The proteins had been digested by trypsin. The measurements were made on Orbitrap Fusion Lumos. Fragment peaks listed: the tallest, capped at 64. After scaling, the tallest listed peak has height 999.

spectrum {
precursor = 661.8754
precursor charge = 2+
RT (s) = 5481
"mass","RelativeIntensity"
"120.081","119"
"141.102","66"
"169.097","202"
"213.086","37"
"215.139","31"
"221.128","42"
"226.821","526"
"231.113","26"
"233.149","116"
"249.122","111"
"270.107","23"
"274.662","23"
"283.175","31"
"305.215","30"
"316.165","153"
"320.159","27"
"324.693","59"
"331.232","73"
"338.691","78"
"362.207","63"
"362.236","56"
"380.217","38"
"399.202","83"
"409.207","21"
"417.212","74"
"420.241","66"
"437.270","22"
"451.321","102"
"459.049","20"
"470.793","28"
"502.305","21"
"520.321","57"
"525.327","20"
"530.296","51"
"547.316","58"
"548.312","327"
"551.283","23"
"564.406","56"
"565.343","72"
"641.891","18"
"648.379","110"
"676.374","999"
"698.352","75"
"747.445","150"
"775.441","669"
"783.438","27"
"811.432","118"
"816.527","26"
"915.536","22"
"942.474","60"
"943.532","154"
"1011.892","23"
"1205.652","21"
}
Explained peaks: {"233.149": "y2 +TL", "380.217": "y3 +F", "362.236": "b1 +(tmtpro)-G", "548.312": "b2 +W", "676.374": "b3 +Q", "775.441": "b4 +V", "943.532": "b6 +PA", "215.139": "y2-H2O", "362.207": "y3-H2O", "520.321": "a2", "648.379": "a3", "747.445": "a4", "915.536": "a6", "141.102": "int. PA-CO", "169.097": "int. PA", "221.128": "int. FT-CO", "231.113": "int. FT-H2O", "249.122": "int. FT", "316.165": "int. PAF", "320.159": "int. AFT", "417.212": "int. PAFT", "120.081": "Imm-F", "305.215": "tag ion"}
Likeliest peptide: (tmtpro)-GWQVPAFTL
Confidence: 99%
Mods: a TMTpro tag on the N-terminus
Formula: C58[13C]7H96N12[15N]2O15
Monoisotopic mass: 1321.7355 Da
Precursor error: +0.6 ppm
Backbone bonds with an ion: 6 of 8
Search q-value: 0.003
Residues the ladder does not order: P5-A6, T8-L9